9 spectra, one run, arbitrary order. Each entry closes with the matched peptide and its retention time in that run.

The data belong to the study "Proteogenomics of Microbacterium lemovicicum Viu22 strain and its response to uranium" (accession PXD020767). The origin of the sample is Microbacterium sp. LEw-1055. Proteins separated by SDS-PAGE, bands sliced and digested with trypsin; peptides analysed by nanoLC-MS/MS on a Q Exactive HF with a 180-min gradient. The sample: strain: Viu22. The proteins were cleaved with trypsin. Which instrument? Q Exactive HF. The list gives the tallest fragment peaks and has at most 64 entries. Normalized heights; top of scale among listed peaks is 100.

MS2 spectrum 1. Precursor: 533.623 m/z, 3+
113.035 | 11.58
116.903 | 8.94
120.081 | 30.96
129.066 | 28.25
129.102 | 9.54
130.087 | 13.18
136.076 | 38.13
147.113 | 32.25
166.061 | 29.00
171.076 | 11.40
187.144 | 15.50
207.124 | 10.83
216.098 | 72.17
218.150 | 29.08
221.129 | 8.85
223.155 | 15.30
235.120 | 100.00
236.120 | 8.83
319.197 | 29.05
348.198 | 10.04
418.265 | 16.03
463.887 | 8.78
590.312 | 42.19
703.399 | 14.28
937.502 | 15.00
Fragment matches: y1 +K at 147.113, y2 +A at 218.150, y3 +T at 319.197, y4 +V at 418.265, y6 +GD at 590.312, y7 +I at 703.399, y9 +YA at 937.502, b2 +TN at 216.098, y1-18 at 129.102, y1-17 at 130.087, internal PH-28 at 207.124, internal PH at 235.120, imm Y at 136.076
Candidate: TNVPHIYAIGDVTAK (prob. 99%)
Elution time: 58.7 minutes

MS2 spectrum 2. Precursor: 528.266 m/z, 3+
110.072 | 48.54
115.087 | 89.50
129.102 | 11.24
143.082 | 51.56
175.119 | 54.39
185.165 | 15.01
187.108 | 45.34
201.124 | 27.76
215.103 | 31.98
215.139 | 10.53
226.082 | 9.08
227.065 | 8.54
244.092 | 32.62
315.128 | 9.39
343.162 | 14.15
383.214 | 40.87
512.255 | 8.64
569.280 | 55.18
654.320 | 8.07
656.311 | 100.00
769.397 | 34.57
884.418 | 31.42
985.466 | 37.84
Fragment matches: y1 +R at 175.119, y3 +AH at 383.214, y4 +E at 512.255, y5 +G at 569.280, y6 +S at 656.311, y7 +I at 769.397, y8 +D at 884.418, y9 +T at 985.466, b2 +AA at 143.082, a2 at 115.087, internal DV-28 at 187.108, internal IS at 201.124, internal DV at 215.103, internal LT at 215.139, internal QD at 244.092, internal AQD at 315.128, internal QDV at 343.162, imm H at 110.072
Candidate: AAQDVLTDISGEAHR (prob. 99%)
Elution time: 57.5 minutes

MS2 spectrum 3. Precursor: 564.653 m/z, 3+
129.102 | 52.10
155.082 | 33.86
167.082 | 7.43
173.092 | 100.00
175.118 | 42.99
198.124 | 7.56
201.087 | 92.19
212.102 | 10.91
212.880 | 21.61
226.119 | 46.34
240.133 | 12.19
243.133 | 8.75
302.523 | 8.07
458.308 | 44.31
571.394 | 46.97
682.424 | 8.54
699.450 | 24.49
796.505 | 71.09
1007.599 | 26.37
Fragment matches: y1 +R at 175.118, y4 +ALV at 458.308, y5 +I at 571.394, y6 +Q at 699.450, y7 +P at 796.505, y9 +PN at 1007.599, b2 +AE at 201.087, y6-17 at 682.424, a2 at 173.092, internal PQ-28 at 198.124, internal NP at 212.102, internal PQ at 226.119, internal EL at 243.133
Candidate: AELEKNPNPQIALVR (prob. 99%)
Elution time: 47.5 minutes

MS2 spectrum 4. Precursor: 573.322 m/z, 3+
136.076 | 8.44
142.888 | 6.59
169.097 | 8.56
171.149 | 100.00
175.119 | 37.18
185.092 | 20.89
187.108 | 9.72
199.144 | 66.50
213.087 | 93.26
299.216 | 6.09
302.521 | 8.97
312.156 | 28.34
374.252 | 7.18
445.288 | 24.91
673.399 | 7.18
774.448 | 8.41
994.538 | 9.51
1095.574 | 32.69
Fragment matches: y1 +R at 175.119, y3 +AK at 374.252, y4 +A at 445.288, y6 +LD at 673.399, y7 +T at 774.448, y9 +GY at 994.538, y10 +T at 1095.574, b2 +VV at 199.144, a2 at 171.149, internal PD-28 at 185.092, internal PD at 213.087, internal PDV at 312.156, imm Y at 136.076
Candidate: VVLPDVTGYTLDAAKR (prob. 99%)
Elution time: 74.8 minutes

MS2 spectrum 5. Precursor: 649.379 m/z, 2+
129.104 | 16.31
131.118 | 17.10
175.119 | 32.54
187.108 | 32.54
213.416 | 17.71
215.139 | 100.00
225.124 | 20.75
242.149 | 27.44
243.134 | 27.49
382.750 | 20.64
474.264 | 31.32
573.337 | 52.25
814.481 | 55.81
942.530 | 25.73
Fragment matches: y1 +R at 175.119, y4 +EVA at 474.264, y5 +V at 573.337, y7 +QI at 814.481, y8 +Q at 942.530, b2 +EI at 243.134, b2-18 at 225.124, a2 at 215.139, internal LQ at 242.149
Candidate: EILQQIVEVAR (prob. 99%)
Elution time: 83.9 minutes

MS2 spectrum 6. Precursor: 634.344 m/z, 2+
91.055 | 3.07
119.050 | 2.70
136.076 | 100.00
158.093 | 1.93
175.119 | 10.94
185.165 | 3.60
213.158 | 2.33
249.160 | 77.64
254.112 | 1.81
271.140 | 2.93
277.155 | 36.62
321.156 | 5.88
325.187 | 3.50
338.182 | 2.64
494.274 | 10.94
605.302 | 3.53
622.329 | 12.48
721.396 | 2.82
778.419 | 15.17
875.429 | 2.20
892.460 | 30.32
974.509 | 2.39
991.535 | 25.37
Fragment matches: y1 +R at 175.119, y2 +Y at 338.182, y4 +GV at 494.274, y5 +Q at 622.329, y6 +V at 721.396, y7 +G at 778.419, y8 +N at 892.460, y9 +V at 991.535, b2 +YL at 277.155, y1-17 at 158.093, y2-17 at 321.156, y5-17 at 605.302, y8-17 at 875.429, y9-17 at 974.509, a2 at 249.160, internal LV-28 at 185.165, internal LV at 213.158, internal VNG at 271.140, imm Y at 136.076
Candidate: YLVNGVQGVYR (prob. 99%)
Elution time: 56.8 minutes

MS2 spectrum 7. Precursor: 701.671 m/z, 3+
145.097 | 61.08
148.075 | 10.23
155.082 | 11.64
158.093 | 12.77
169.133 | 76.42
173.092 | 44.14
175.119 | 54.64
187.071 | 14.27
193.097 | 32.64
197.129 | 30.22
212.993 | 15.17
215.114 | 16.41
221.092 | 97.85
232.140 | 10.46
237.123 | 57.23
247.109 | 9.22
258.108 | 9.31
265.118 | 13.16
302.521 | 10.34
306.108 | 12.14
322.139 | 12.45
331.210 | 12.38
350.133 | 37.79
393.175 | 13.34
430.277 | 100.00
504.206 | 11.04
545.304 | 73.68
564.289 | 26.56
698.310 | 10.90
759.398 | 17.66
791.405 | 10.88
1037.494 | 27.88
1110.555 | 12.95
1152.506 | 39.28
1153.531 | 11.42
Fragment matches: y1 +R at 175.119, y2 +G at 232.140, y3 +V at 331.210, y4 +V at 430.277, y5 +D at 545.304, y7 +VD at 759.398, y10^2 +PRD at 564.289, b2 +AT at 173.092, b4 +YG at 393.175, y1-17 at 158.093, y2-17 at 215.114, y10-17 at 1110.555, b2-18 at 155.082, b5-18 at 504.206, a2 at 145.097, internal PV-28 at 169.133, internal GE at 187.071, internal YG-28 at 193.097, internal PV at 197.129, internal YG at 221.092, internal TY-28 at 237.123, internal TY-18 at 247.109, internal TY at 265.118, internal TYG at 322.139, internal YGE at 350.133, internal PRDVDD at 698.310
Candidate: ATYGEPVEEPRDVDDVVGR (prob. 99%)
Elution time: 56.1 minutes

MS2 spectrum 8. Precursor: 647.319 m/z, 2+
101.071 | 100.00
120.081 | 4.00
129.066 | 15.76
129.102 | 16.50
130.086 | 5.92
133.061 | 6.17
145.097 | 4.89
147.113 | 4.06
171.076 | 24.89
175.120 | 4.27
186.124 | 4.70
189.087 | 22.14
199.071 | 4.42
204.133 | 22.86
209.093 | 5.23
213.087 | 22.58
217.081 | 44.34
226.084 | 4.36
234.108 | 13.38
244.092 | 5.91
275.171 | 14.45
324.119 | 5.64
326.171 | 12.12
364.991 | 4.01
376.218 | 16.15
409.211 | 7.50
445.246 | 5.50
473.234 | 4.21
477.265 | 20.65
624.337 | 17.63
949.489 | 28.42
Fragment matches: y1 +K at 147.113, y2 +G at 204.133, y3 +A at 275.171, y4 +T at 376.218, y5 +T at 477.265, y6 +F at 624.337, y9 +PDL at 949.489, b2 +TD at 217.081, y1-18 at 129.102, y1-17 at 130.086, y2-18 at 186.124, b2-18 at 199.071, a2 at 189.087, internal AG at 129.066, internal PD at 213.087, internal DQ at 244.092, internal PDL at 326.171, imm Q at 101.071, imm F at 120.081
Candidate: TDQPDLFTTAGK (prob. 99%)
Elution time: 53.7 minutes

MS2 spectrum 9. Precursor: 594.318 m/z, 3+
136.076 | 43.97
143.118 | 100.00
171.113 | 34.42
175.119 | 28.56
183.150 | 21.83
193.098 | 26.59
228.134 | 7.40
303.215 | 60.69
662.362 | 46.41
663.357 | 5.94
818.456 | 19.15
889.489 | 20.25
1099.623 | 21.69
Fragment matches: y1 +R at 175.119, y2 +K at 303.215, y5 +PFD at 662.362, y7 +GV at 818.456, y8 +A at 889.489, y10 +PL at 1099.623, b2 +AV at 171.113, b3 +G at 228.134, a2 at 143.118, imm Y at 136.076
Candidate: AVGYFGSPLAGVPFDKR (prob. 99%)
Elution time: 80.8 minutes